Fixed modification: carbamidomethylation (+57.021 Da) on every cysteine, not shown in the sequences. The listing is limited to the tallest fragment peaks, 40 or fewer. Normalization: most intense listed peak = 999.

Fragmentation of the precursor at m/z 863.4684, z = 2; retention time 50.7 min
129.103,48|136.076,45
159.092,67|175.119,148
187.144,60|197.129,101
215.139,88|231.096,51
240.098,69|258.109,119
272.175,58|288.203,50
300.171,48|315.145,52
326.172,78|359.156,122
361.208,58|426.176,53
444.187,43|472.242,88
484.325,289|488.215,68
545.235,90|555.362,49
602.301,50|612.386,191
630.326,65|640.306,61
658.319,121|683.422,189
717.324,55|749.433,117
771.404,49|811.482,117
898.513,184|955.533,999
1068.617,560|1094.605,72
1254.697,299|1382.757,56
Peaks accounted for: immonium W 159.09 | y1 175.12 | a2 187.14 | b2-H2O 197.13 | b2 215.14 | int. TE 231.10 | int. EQ-H2O 240.10 | int. EQ 258.11 | int. WL-CO 272.18 | y2 288.20 | int. WL 300.17 | int. QW 315.15 | b3-H2O 326.17 | int. TEQ 359.16 | int. EQW-H2O 426.18 | int. EQW 444.19 | b4 472.24 | y4 484.33 | int. TEQW 545.24 | y5 555.36 | y6 612.39 | a5 630.33 | b5-H2O 640.31 | b5 658.32 | y7 683.42 | b6 771.40 | y8 811.48 | y9 898.51 | y10 955.53 | y11 1068.62 | y12 1254.70 | y13 1382.76
Proposed peptide: ITEQWLGSQAGAPVLR
Certainty: very high, 99%
Modified residues: none
Monoisotopic mass: 1724.9210 Da
Mass error: +0.7 ppm
Bond coverage: 13 of 15
Source protein: ABC transporter substrate-binding protein (FRAAL2382, Q0RN61)
Residues: 263-278
Protein's organism: Frankia alni
Measured neutral mass: 1724.922 Da
Stretches of unproven order: I1-T2, P13-V14

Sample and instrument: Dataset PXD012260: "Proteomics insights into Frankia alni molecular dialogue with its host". The origin of the sample is Frankia alni ACN14a. Experimental condition: strain: ACN14a. The peptides come from proteins digested with trypsin. Acquired on Q Exactive.